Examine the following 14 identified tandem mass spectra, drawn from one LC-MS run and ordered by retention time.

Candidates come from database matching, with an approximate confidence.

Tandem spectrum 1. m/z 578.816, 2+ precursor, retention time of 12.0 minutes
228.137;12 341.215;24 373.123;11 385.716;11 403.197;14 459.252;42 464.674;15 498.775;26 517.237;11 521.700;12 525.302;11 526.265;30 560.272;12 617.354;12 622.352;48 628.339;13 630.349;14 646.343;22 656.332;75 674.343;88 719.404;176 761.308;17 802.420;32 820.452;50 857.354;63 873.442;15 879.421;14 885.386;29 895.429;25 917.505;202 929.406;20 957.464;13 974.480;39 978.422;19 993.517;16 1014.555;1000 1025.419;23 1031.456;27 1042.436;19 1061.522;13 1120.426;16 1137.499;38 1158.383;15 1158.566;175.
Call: AAPPTPPPSPPK, 99%
Calculated mass: 1155.6288 Da
Intensity explained: 62%
Bonds covered: 7 of 11
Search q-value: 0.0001
Source protein: Cytochrome b5 heme-binding domain-containing protein (PDIGIT_LOCUS10876, A0A9W4XU63)
Protein's organism: Periconia digitata
Order taken from the database: P8-S9, P10-K12
Fragment annotation:
1014.555: y(10)+
917.505: y(9)+
719.404: y(7)+
820.452: y(8)+
622.352: y(6)+
459.252: y(9)++
498.775: y(10)-H2O++
341.215: y(3)+
525.302: y(5)+

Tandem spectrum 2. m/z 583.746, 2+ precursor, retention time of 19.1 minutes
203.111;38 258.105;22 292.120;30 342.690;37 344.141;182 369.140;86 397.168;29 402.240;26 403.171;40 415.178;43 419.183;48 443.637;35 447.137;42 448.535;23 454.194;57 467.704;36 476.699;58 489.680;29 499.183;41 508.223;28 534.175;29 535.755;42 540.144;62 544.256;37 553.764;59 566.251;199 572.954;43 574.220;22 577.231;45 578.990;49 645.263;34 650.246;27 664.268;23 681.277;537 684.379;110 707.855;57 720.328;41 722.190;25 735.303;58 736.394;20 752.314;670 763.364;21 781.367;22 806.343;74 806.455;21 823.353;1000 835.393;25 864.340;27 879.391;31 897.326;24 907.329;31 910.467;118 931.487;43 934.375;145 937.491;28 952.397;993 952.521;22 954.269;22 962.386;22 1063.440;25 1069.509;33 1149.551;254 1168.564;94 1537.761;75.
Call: DVEAADFDER, 99%
Calculated mass: 1165.4887 Da
Intensity explained: 63%
Bonds covered: 6 of 9
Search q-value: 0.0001
Source protein: Carboxypeptidase (PDIGIT_LOCUS11852, A0A9W4XPC2)
Protein's organism: Periconia digitata
Order taken from the database: D1-V2, D8-R10
Fragment annotation:
823.353: y(7)+
952.397: y(8)+
752.314: y(6)+
681.277: y(5)+
566.251: y(4)+
344.141: b(3)+
934.375: y(8)-H2O+
476.699: y(8)++
419.183: y(3)+
415.178: b(4)+
403.171: y(7)-H2O++
397.168: b(4)-H2O+
258.105: int AAD

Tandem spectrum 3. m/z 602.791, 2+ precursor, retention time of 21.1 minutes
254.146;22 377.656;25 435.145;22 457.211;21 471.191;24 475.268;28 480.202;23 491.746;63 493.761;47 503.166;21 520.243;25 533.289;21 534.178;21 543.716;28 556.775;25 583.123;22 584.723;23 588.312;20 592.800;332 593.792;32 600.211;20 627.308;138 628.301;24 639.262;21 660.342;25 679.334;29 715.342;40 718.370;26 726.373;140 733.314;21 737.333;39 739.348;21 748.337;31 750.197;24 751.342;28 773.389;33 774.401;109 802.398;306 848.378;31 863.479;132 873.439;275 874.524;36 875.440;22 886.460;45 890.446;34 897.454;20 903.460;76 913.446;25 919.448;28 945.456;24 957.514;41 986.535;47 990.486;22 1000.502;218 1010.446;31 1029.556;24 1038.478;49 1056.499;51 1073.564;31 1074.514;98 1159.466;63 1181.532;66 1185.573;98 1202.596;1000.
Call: GFPTPNESSLR, 90%
Calculated mass: 1203.5884 Da
Intensity explained: 15%
Bonds covered: 3 of 10
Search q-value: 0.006
Source protein: BZIP domain-containing protein (PDIGIT_LOCUS7220, A0A9W4UFY3)
Protein's organism: Periconia digitata
Order taken from the database: G1-F2, P5-R11
Fragment annotation:
802.398: y(7)+
1000.502: y(9)+
903.460: y(8)+
491.746: y(9)-H2O++
593.792: precursor-H2O++
Probably co-isolated: ESLFVHDIDK, charge 2, m/z 601.80; its peaks: y(5)+ 627.308, y(6)+ 726.373, y(8)+ 986.535, b(9)+ 1056.499, y(9)+ 1073.564

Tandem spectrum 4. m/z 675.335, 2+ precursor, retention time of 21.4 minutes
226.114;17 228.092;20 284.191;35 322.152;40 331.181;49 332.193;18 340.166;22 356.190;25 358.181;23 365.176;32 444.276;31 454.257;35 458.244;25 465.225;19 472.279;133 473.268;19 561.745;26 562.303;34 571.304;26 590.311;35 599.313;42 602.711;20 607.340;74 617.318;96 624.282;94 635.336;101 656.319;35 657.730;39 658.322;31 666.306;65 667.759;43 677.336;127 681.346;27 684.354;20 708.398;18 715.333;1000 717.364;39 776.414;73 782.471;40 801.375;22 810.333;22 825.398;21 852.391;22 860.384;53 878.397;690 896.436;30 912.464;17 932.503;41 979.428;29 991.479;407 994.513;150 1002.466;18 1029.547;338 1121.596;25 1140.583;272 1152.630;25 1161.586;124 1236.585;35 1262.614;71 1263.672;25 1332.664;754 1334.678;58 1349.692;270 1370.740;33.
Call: STGLLYPQEADR, 90%
Calculated mass: 1348.6623 Da
Intensity explained: 42%
Bonds covered: 4 of 11
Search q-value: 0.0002
Source protein: Proline iminopeptidase (PDIGIT_LOCUS8606, A0A9W4XL23)
Protein's organism: Periconia digitata
Order taken from the database: S1-T2, G3-L4, P7-R12
Fragment annotation:
715.333: y(6)+
878.397: y(7)+
991.479: y(8)+
472.279: b(5)+
1161.586: y(10)+
635.336: b(6)+
607.340: a(6)+
860.384: y(7)-H2O+
444.276: a(5)+

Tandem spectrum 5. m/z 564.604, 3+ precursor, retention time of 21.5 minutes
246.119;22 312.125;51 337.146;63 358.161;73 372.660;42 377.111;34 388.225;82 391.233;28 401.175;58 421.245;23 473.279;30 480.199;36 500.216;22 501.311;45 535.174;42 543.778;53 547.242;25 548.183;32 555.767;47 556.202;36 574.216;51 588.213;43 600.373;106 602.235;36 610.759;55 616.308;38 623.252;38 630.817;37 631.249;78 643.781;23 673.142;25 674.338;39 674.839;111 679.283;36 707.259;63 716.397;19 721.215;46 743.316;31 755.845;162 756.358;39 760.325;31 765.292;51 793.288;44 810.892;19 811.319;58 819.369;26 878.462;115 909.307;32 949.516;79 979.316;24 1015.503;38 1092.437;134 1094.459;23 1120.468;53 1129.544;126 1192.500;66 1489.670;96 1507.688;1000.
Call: ALC[Carbamidomethyl]SSSHAYDVIVGGR, 99%
Calculated mass: 1690.8097 Da
Intensity explained: 48%
Bonds covered: 10 of 15
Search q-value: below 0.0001
Source protein: NAD(P)-binding protein (PDIGIT_LOCUS453, A0A9W4U236)
Protein's organism: Periconia digitata
Order taken from the database: Y9-D10, V13-R16
Fragment annotation:
1507.688: y(14)+
1092.437: b(10)+
878.462: y(8)+
600.373: y(6)+
1489.670: y(14)-H2O+
388.225: y(4)+
949.516: y(9)+
543.778: y(10)++
501.311: y(5)+
674.338: y(13)++
630.817: y(12)++
480.199: b(9)-H2O++
743.316: b(7)+
643.781: b(12)-H2O++
810.892: y(15)++

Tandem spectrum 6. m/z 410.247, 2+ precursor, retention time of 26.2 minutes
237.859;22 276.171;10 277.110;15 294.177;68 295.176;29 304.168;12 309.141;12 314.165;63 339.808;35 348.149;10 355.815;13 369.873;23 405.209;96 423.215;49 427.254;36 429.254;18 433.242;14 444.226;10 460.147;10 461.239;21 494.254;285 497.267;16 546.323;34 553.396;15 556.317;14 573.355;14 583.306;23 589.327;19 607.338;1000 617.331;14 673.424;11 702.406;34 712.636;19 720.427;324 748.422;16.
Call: VLLAEFK, 99%
Calculated mass: 818.4902 Da
Intensity explained: 80%
Bonds covered: 4 of 6
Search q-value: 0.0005
Source protein: FAD/NAD(P)-binding domain-containing protein (PDIGIT_LOCUS9932, A0A9W4UII8)
Protein's organism: Periconia digitata
Order taken from the database: A4-E5, F6-K7
Fragment annotation:
607.338: y(5)+
720.427: y(6)+
494.254: y(4)+
405.209: y(3)-H2O+
294.177: y(2)+
427.254: int LLAE
702.406: y(6)-H2O+
295.176: y(5)-H2O++
461.239: int LAEF
589.327: y(5)-H2O+
276.171: y(2)-H2O+

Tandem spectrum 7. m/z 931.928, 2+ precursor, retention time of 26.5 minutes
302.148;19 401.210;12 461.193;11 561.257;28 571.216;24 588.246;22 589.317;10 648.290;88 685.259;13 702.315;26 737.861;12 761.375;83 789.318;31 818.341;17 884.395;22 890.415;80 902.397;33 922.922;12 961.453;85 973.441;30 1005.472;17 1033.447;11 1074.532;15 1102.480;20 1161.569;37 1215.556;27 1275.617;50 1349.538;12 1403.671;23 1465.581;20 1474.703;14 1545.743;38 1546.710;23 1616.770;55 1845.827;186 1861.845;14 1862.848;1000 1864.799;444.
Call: MDAAAQNSLAELSEEQR, 99%
Calculated mass: 1861.8476 Da
Intensity explained: 69%
Bonds covered: 12 of 16
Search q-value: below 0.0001
Source protein: EF-hand domain-containing protein (PDIGIT_LOCUS3754, A0A9W4XMP6)
Protein's organism: Periconia digitata
Order taken from the database: M1-D2, E14-R17
Fragment annotation:
1862.848: precursor+
648.290: y(5)+
961.453: y(8)+
761.375: y(6)+
890.415: y(7)+
1616.770: y(15)+
1275.617: y(11)+
1545.743: y(14)+
1161.569: y(10)+
902.397: b(9)+
789.318: b(8)+
973.441: b(10)+
561.257: y(4)+
1215.556: b(12)+
571.216: b(6)-NH3+
1403.671: y(12)+
588.246: b(6)+
884.395: b(9)-H2O+
1102.480: b(11)+
1074.532: y(9)+
1474.703: y(13)+
685.259: b(7)-NH3+
922.922: precursor-H2O++
737.861: y(13)++

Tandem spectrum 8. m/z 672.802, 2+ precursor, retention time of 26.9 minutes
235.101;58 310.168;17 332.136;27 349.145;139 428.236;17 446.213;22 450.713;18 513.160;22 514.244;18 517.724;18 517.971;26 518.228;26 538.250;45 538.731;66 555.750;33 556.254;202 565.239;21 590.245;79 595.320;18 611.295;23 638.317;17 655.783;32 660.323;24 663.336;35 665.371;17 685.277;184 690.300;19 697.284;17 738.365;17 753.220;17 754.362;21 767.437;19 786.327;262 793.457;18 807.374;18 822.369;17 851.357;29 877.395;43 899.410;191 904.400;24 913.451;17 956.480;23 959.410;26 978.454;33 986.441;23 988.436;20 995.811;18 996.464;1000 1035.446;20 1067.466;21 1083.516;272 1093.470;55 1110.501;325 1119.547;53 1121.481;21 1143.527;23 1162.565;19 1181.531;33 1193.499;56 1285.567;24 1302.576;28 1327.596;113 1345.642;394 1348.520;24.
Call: YANPLTEDMYK, 99%
Calculated mass: 1343.6068 Da
Intensity explained: 57%
Bonds covered: 9 of 10
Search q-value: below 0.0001
Source protein: Ferrochelatase (PDIGIT_LOCUS7558, A0A9W4UGC4)
Protein's organism: Periconia digitata
Order taken from the database: Y10-K11
Fragment annotation:
996.464: y(8)+
1110.501: y(9)+
786.327: y(6)+
556.254: y(4)+
899.410: y(7)+
685.277: y(5)+
349.145: b(3)+
235.101: b(2)+
1093.470: y(9)-NH3+
555.750: y(9)++
978.454: y(8)-H2O+
1181.531: y(10)+
904.400: b(8)+
660.323: b(6)+
1035.446: b(9)+
310.168: y(2)+

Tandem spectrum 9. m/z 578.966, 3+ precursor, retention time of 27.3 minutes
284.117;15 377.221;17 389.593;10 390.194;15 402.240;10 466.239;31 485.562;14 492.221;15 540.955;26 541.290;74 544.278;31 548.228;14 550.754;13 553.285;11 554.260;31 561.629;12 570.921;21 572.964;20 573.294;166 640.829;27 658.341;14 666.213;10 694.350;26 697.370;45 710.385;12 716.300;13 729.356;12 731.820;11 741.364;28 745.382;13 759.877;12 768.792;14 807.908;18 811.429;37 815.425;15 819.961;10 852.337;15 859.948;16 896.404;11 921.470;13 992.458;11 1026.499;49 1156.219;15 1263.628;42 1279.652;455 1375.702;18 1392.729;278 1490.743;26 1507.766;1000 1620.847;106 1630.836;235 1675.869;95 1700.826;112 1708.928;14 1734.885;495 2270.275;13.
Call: NLDIPRPDFQHLNR, 99%
Calculated mass: 1733.8962 Da
Intensity explained: 71%
Bonds covered: 8 of 13
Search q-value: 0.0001
Source protein: Tubulin alpha chain (PDIGIT_LOCUS4591, A0A9W4UB85)
Protein's organism: Periconia digitata
Order taken from the database: P7-D8, F9-H11, L12-R14
Fragment annotation:
1507.766: y(12)+
1734.885: precursor+
1279.652: y(10)+
1392.729: y(11)+
573.294: precursor-NH3+++
1620.847: y(13)+
1026.499: y(8)+
466.239: int PRPD
741.364: int PRPDFQ
540.955: y(13)+++
1490.743: y(12)-NH3+
572.964: precursor-H2O+++
1375.702: y(11)-NH3+
921.470: b(8)+
745.382: y(12)-H2O++
553.285: b(5)+
402.240: y(3)+

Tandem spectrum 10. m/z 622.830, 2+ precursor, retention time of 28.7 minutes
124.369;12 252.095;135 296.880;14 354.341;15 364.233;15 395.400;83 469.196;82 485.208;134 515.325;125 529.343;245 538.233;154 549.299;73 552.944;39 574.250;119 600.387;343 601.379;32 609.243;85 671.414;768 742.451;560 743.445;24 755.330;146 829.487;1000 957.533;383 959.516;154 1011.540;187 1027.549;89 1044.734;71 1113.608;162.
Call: [Acetyl]-ASSQSAAAGLLAR, 99%
Calculated mass: 1243.6521 Da
Intensity explained: 75%
Bonds covered: 6 of 12
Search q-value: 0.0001
Source protein: Ubiquitin-conjugating enzyme E2 2 (PDIGIT_LOCUS3354, A0A9W4U6R1)
Protein's organism: Periconia digitata
Order taken from the database: A1-S3, G9-R13
Fragment annotation:
829.487: y(9)+
671.414: y(7)+
742.451: y(8)+
957.533: y(10)+
600.387: y(6)+
529.343: y(5)+
1113.608: y(12)-H2O+
755.330: b(9)-H2O+
485.208: b(5)-H2O+
574.250: b(6)+
1027.549: y(11)-NH3+

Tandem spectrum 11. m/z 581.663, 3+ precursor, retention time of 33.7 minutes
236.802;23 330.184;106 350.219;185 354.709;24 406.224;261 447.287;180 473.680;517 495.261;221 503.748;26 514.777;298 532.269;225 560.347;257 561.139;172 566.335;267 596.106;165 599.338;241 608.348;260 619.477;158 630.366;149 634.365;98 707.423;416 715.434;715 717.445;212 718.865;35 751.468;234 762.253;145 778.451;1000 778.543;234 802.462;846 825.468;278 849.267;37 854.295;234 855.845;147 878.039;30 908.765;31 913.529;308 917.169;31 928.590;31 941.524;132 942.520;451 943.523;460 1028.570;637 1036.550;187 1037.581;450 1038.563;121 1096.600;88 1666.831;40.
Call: IHFPLVAYSPVISTAK, 90%
Calculated mass: 1741.9767 Da
Intensity explained: 44%
Bonds covered: 7 of 15
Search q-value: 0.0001
Source protein: Tubulin alpha chain (PDIGIT_LOCUS4199, A0A9W4XSH8)
Protein's organism: Periconia digitata
Order taken from the database: I1-P4, P10-I12, S13-K16
Fragment annotation:
778.451: b(7)+
802.462: y(8)+
715.434: y(7)+
1028.570: b(9)+
707.423: b(6)+
514.777: b(9)++
406.224: y(4)+
608.348: b(5)+
495.261: b(4)+
1036.550: y(10)+
941.524: b(8)+

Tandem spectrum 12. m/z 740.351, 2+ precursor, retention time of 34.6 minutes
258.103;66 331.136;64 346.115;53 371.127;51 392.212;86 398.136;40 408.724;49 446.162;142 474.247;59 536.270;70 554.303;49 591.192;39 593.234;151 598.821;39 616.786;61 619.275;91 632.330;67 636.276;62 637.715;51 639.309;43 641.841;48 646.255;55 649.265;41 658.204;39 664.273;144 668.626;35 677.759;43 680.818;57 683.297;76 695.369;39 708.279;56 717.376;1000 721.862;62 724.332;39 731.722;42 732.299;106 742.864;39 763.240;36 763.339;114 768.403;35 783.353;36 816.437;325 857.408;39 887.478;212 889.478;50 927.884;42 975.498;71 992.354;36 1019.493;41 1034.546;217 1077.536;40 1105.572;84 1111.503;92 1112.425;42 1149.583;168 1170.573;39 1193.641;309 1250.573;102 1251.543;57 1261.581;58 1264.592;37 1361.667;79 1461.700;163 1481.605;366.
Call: GSWDFAVPLDSSAK, 90%
Calculated mass: 1478.7042 Da
Intensity explained: 45%
Bonds covered: 6 of 13
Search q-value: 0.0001
Source protein: Uncharacterized protein (PDIGIT_LOCUS6140, A0A9W4UCZ9)
Protein's organism: Periconia digitata
Order taken from the database: G1-W3, P8-D10, S11-K14
Fragment annotation:
717.376: y(7)+
816.437: y(8)+
1034.546: y(10)+
887.478: y(9)+
1149.583: y(11)+
593.234: b(5)+
664.273: b(6)+
446.162: b(4)+
763.339: b(7)+
392.212: y(4)+
331.136: b(3)+
636.276: a(6)+
646.255: b(6)-H2O+
408.724: y(8)++

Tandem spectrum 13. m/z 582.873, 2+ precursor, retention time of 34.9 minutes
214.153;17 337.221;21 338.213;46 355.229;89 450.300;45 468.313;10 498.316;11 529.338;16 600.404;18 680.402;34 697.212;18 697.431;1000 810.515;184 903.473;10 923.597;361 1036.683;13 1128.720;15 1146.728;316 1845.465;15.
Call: QILLPAAVLAR, 99%
Calculated mass: 1163.7390 Da
Intensity explained: 80%
Bonds covered: 5 of 10
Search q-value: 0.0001
Source protein: V-type proton ATPase subunit H (PDIGIT_LOCUS836, A0A9W4U521)
Protein's organism: Periconia digitata
Order taken from the database: P5-A6, A7-R11
Fragment annotation:
697.431: y(7)+
923.597: y(9)+
810.515: y(8)+
355.229: b(3)+
450.300: b(4)-H2O+
680.402: y(7)-NH3+
337.221: b(3)-H2O+
214.153: a(2)+
529.338: y(5)+
1036.683: y(10)+
468.313: b(4)+

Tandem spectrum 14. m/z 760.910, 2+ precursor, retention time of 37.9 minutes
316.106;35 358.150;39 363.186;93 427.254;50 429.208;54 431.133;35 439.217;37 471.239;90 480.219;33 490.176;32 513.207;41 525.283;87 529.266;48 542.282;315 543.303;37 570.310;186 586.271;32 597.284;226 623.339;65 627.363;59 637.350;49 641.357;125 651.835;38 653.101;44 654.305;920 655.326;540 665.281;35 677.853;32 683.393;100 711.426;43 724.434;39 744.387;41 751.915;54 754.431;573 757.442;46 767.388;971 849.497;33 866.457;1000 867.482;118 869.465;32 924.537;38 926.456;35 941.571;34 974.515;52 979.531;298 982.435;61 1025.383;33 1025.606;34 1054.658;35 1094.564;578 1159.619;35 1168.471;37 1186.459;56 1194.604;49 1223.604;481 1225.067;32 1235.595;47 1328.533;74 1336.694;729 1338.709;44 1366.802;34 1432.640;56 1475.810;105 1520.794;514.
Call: AIIEDLVLGYASEK, 99%
Calculated mass: 1519.8134 Da
Intensity explained: 65%
Bonds covered: 9 of 13
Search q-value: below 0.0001
Source protein: Uncharacterized protein (PDIGIT_LOCUS7292, A0A9W4XQX5)
Protein's organism: Periconia digitata
Order taken from the database: A1-I2, Y10-A11, S12-K14
Fragment annotation:
866.457: y(8)+
767.388: y(7)+
654.305: y(6)+
1336.694: y(12)+
1094.564: y(10)+
754.431: b(7)+
1223.604: y(11)+
542.282: b(5)+
979.531: y(9)+
597.284: y(5)+
363.186: y(3)+
471.239: int IIED
427.254: b(4)+
637.350: b(6)-H2O+
924.537: b(9)+
849.497: b(8)-H2O+

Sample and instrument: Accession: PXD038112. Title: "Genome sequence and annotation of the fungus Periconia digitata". Taxonomy: Periconia digitata. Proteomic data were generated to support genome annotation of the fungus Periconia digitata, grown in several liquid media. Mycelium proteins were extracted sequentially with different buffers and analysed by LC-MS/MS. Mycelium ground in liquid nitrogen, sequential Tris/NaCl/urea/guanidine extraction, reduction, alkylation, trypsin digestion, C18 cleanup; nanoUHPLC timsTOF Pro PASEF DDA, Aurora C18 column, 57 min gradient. Sample conditions: strain: Y3 (CNCM I-4278); material: mycelium. The enzyme used for digestion was trypsin. Instrument = timsTOF Pro.